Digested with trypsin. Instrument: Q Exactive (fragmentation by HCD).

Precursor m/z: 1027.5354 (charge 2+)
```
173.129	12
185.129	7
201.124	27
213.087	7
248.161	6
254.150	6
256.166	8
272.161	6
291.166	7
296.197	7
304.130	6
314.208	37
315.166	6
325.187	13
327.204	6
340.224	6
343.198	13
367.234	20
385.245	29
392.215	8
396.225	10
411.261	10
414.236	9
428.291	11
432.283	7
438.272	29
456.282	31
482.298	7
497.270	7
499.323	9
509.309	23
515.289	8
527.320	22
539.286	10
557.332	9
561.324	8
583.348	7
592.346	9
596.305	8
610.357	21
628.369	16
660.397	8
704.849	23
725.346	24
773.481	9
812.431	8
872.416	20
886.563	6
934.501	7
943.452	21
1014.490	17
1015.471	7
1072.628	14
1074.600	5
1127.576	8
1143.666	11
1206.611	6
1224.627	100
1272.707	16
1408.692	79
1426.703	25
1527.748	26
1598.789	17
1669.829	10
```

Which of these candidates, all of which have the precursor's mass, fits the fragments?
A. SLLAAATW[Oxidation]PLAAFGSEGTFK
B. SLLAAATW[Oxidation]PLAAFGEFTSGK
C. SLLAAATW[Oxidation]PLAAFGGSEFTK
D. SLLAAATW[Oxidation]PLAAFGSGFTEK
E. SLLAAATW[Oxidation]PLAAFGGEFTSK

B.

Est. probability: 90%
Peak identities:
a2	173.129
int LA	185.129
b2	201.124
int LAA	256.166
y3	291.166
b3-H2O	296.197
int TW[Oxidation]	304.130
b3	314.208
int AAAT	315.166
int LAAA	327.204
b4-H2O	367.234
b4	385.245
y4	392.215
b5-H2O	438.272
b5	456.282
a6	499.323
b6-H2O	509.309
b6	527.320
y5	539.286
b7-H2O	610.357
b7	628.369
y13-H2O 2+	704.849
y7	725.346
b8-H2O	812.431
y8	872.416
y9	943.452
y10	1014.490
y11	1127.576
y12-H2O	1206.611
y12	1224.627
y13-H2O	1408.692
y13	1426.703
y14	1527.748
y15	1598.789
y16	1669.829